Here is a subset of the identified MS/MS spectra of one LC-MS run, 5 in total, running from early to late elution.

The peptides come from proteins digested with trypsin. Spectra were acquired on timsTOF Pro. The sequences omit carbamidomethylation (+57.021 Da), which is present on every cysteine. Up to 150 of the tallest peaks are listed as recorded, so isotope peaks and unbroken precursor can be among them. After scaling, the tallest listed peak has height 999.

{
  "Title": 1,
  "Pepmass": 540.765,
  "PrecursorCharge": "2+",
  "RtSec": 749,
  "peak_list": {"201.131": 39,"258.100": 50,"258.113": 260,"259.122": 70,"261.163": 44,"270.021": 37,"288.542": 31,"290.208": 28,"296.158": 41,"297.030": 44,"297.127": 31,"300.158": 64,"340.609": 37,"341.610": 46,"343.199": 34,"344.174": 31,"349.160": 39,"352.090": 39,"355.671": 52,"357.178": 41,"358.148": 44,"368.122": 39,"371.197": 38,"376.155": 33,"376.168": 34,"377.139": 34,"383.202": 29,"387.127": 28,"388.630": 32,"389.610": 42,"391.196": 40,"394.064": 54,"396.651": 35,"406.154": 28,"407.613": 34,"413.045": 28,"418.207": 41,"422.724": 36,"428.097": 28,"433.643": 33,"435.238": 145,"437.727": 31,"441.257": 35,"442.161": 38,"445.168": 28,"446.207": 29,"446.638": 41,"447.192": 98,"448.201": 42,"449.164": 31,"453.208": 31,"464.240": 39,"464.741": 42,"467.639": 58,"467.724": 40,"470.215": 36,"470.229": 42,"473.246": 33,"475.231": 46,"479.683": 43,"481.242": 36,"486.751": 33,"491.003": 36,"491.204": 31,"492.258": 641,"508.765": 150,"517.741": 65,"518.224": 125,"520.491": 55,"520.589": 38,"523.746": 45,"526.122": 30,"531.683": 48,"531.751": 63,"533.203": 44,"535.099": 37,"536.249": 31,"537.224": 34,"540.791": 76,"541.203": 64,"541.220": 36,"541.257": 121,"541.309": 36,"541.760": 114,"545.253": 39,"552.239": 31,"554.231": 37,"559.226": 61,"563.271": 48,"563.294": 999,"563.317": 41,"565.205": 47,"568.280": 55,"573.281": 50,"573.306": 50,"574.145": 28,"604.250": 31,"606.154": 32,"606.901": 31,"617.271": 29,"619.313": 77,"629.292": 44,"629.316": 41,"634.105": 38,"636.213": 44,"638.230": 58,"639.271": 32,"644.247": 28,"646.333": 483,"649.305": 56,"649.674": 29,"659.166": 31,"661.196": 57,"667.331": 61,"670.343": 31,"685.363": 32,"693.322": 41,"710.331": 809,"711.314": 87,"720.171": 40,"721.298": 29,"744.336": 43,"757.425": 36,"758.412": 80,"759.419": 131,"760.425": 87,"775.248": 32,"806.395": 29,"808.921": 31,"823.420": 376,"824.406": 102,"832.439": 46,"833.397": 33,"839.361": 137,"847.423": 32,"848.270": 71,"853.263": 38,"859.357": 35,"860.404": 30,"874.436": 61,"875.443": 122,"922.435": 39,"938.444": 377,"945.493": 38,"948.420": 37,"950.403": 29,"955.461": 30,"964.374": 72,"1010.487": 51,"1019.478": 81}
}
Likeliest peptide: AADLM(+15.99)AGPYR (prob. 0.99)
Monoisotopic mass: 1079.5070 Da
Interpreted peaks: 435.238 y3, 492.258 y4, 563.294 y5, 710.331 y6, 355.671 y6^2, 823.420 y7, 938.444 y8, 258.113 b3, 371.197 b4, 518.224 b5, 418.207 y3-NH3, 475.231 y4-NH3, 646.333 y6-CH4SO, 759.419 y7-CH4SO, 806.395 y7-NH3, 343.199 a4, 508.765 precursor-CH4SO^2, 531.751 precursor-H2O^2, 300.158 int. ADL, 376.155 int. DLM(+15.99), 447.192 int. ADLM(+15.99), 760.425 y7-CH4SO isotope

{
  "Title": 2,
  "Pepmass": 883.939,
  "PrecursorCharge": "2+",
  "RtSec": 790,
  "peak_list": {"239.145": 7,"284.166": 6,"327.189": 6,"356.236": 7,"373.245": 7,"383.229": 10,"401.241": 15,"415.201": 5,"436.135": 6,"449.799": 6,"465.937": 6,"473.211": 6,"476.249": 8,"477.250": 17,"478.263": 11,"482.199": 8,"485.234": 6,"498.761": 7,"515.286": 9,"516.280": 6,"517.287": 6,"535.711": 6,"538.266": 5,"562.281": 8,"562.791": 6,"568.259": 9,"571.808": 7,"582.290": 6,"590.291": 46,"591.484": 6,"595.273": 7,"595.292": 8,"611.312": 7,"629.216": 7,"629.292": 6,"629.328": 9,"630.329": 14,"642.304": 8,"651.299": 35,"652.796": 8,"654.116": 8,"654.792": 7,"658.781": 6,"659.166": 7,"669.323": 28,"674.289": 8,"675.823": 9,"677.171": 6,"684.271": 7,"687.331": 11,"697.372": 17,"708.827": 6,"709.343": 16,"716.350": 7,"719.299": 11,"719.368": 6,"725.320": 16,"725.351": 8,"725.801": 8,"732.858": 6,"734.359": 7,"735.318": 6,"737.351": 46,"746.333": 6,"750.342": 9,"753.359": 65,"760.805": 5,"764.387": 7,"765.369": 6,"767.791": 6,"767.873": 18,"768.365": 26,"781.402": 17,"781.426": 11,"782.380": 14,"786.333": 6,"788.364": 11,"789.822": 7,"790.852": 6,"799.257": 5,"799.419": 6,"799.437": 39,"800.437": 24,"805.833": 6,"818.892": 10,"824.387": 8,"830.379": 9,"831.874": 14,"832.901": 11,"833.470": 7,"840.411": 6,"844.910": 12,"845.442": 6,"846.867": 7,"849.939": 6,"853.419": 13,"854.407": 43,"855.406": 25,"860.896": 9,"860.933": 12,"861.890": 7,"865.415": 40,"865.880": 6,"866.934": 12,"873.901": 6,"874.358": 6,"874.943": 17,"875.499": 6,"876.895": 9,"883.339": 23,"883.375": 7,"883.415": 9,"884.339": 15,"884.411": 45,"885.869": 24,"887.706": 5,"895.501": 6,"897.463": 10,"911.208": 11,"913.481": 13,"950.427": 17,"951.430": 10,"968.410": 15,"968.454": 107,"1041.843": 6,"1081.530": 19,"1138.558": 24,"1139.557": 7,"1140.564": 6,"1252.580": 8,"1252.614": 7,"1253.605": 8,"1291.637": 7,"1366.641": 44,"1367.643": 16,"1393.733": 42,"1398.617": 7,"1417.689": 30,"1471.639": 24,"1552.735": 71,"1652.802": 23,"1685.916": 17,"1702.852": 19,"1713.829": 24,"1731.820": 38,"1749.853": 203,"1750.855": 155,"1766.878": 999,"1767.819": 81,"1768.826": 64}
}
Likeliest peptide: LTSVNNGINTYNNQSK (prob. 0.99)
Monoisotopic mass: 1765.8595 Da; Protein: Rhoptry neck protein 2 (PBANKA_1315700, A0A509APP0)
Interpreted peaks: 476.249 y4, 590.291 y5, 753.359 y6, 854.407 y7, 968.454 y8, 1081.530 y9, 1138.558 y10, 1252.614 y11, 1366.641 y12, 1552.735 y14, 401.241 b4, 515.286 b5, 629.328 b6, 799.437 b8, 913.481 b9, 1291.637 b12, 950.427 y8-H2O, 767.873 y14-H2O^2, 768.365 y14-NH3^2, 818.892 y15-NH3^2, 284.166 b3-H2O, 383.229 b4-H2O, 611.312 b6-H2O, 669.323 b7-NH3, 781.426 b8-H2O, 373.245 a4, 874.943 precursor-H2O^2, 1766.878 precursor, 800.437 b8 isotope, 855.406 y7 isotope, 951.430 y8-H2O isotope, 1139.557 y10 isotope, 1140.564 y10 2nd isotope, 1367.643 y12 isotope

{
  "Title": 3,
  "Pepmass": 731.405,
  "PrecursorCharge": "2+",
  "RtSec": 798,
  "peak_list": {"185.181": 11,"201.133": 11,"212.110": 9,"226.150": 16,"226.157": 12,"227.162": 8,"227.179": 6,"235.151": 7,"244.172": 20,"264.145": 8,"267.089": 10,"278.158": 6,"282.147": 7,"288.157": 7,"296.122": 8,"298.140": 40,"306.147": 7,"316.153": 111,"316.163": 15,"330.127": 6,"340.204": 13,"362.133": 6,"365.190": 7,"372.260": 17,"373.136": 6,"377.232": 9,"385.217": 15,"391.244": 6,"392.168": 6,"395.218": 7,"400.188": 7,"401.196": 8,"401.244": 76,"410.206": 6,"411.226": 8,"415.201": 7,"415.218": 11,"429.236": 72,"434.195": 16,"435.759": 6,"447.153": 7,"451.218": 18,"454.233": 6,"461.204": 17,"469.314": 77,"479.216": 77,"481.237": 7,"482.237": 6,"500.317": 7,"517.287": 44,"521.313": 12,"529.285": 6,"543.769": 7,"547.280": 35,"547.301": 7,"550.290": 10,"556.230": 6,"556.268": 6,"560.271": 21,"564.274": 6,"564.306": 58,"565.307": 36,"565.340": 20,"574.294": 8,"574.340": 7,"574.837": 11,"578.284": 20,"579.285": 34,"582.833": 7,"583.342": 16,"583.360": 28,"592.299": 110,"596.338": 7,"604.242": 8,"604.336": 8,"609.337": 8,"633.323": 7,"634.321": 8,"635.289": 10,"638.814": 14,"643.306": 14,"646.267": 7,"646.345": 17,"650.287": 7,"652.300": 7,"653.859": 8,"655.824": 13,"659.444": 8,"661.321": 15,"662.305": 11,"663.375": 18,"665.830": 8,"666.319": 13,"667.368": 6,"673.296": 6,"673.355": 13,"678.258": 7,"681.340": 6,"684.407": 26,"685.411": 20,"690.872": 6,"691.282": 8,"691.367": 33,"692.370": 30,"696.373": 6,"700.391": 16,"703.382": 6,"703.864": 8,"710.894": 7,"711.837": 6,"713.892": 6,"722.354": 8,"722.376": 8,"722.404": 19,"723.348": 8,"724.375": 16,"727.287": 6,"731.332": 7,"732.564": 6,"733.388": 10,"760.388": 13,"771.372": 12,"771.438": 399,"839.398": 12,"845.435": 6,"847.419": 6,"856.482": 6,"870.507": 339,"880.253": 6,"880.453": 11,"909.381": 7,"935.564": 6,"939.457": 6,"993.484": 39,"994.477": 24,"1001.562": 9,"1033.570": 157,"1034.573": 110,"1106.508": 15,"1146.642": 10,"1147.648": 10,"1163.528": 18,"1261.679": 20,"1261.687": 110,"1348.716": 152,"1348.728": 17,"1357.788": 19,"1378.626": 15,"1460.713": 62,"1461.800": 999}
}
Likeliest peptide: ISDLYVSTNPKPK (prob. 0.99)
Monoisotopic mass: 1460.7875 Da; Protein: Rab GDP dissociation inhibitor (PBANKA_1456200, A0A509AST9)
Interpreted peaks: 372.260 y3, 469.314 y4, 583.360 y5, 684.407 y6, 771.438 y7, 870.507 y8, 435.759 y8^2, 1033.570 y9, 517.287 y9^2, 1261.679 y11, 1348.716 y12, 316.153 b3, 429.236 b4, 592.299 b5, 691.367 b6, 993.484 b9, 226.157 y2-H2O, 298.140 b3-H2O, 411.226 b4-H2O, 574.294 b5-H2O, 673.355 b6-H2O, 760.388 b7-H2O, 288.157 a3, 564.306 a5, 663.375 a6, 722.404 precursor-H2O^2, 1461.800 precursor, 451.218 int. YVST, 479.216 int. SDLY, 565.307 a5 isotope, 685.411 y6 isotope, 692.370 b6 isotope, 1034.573 y9 isotope

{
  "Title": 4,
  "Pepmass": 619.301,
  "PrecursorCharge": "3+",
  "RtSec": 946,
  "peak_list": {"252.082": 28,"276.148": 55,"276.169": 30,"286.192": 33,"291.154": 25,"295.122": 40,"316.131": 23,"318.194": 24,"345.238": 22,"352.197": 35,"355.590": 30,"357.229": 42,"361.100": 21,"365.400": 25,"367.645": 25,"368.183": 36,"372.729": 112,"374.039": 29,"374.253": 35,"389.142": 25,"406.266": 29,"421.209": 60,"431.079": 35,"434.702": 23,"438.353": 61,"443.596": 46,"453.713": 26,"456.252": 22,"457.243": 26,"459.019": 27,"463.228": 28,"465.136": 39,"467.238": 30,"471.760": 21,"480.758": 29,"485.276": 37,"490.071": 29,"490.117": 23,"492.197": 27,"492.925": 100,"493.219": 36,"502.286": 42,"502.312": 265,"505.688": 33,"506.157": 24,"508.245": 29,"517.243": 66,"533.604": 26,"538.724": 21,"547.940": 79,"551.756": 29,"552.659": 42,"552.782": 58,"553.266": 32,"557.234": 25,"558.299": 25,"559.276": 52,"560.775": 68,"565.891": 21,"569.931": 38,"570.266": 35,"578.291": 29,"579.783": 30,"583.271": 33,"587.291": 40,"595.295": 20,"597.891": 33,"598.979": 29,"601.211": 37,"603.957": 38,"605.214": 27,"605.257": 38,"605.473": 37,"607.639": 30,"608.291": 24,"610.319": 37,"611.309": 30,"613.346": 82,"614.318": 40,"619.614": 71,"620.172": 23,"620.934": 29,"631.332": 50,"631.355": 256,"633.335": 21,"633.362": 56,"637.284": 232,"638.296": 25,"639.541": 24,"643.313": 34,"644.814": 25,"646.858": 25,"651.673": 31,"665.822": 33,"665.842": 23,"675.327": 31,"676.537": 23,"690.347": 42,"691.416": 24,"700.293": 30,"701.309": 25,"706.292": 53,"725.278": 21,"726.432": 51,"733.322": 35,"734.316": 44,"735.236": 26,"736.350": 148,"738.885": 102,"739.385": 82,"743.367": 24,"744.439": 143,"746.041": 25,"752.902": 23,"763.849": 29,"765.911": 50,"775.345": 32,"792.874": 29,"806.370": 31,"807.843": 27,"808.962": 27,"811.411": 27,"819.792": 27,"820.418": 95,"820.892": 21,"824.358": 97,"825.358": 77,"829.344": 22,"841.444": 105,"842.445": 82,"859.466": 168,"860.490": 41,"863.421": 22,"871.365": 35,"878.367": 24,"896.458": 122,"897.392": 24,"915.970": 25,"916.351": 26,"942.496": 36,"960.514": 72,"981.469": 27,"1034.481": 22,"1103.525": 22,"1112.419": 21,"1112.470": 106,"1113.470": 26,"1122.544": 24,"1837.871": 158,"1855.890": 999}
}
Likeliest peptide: DTYKEVCTDLEQAKR (prob. 0.99)
Monoisotopic mass: 1854.8782 Da
Interpreted peaks: 374.253 y3, 502.312 y4, 631.355 y5, 744.439 y6, 372.729 y6^2, 859.466 y7, 960.514 y8, 480.758 y8^2, 560.775 y9^2, 610.319 y10^2, 738.885 y12^2, 492.925 y12^3, 820.418 y13^2, 508.245 b4, 637.284 b5, 736.350 b6, 1112.470 b9, 286.192 y2-NH3, 357.229 y3-NH3, 485.276 y4-NH3, 613.346 y5-H2O, 614.318 y5-NH3, 726.432 y6-H2O, 841.444 y7-H2O, 942.496 y8-H2O, 471.760 y8-H2O^2, 1103.525 y9-NH3, 665.822 y11-H2O^2, 811.411 y13-H2O^2, 878.367 b7-H2O, 733.322 b12-NH3^2, 1855.890 precursor, 421.209 int. YKE, 457.243 int. EQAK, 517.243 int. KEVC, 739.385 y12^2 isotope, 842.445 y7-H2O isotope, 1113.470 b9 isotope

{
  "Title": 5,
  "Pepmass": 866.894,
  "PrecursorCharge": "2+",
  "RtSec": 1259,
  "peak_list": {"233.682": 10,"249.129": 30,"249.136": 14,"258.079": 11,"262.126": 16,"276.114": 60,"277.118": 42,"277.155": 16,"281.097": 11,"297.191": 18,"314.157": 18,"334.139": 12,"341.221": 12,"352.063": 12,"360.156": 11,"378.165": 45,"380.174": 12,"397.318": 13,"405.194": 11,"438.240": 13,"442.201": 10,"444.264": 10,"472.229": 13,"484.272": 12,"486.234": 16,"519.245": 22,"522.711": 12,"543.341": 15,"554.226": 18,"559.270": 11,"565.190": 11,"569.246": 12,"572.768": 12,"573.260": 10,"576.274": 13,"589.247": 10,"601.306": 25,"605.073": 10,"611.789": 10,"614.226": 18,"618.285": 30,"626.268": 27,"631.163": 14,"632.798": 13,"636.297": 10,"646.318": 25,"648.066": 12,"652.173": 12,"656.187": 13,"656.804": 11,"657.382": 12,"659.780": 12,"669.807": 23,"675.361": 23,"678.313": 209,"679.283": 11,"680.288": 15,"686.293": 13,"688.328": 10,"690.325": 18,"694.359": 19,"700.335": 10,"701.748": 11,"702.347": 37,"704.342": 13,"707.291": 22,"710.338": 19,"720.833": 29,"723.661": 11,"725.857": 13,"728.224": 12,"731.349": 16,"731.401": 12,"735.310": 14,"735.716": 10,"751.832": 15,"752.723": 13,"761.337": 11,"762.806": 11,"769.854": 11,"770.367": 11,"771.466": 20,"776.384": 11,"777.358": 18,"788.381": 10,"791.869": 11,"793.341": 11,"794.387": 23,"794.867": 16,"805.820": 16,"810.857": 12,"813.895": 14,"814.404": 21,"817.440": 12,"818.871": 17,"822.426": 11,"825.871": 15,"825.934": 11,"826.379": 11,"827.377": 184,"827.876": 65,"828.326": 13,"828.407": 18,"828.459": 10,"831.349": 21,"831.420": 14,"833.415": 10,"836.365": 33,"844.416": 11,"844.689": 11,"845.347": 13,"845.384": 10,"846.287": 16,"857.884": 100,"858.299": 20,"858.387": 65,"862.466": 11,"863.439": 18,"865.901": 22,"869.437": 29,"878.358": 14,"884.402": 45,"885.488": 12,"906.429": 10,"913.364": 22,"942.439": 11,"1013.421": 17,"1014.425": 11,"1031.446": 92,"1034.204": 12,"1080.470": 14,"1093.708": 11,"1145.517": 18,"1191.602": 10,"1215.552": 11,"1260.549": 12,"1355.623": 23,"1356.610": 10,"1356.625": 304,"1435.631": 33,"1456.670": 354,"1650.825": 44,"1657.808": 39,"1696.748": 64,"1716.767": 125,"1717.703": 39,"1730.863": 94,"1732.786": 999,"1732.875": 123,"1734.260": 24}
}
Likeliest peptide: FETPNIM(+15.99)TYTNEEK (prob. 0.90)
Monoisotopic mass: 1731.7662 Da
Interpreted peaks: 405.194 y3, 519.245 y4, 884.402 y7, 1031.446 y8, 572.768 y9^2, 1355.623 y11, 678.313 y11^2, 1456.670 y12, 378.165 b3, 702.347 b6, 1013.421 y8-H2O, 646.318 y11-CH4SO^2, 669.807 y11-NH3^2, 360.156 b3-H2O, 249.129 a2, 857.884 precursor-H2O^2, 1732.786 precursor, 472.229 int. PNIM(+15.99), 858.387 precursor-H2O^2 isotope, 1014.425 y8-H2O isotope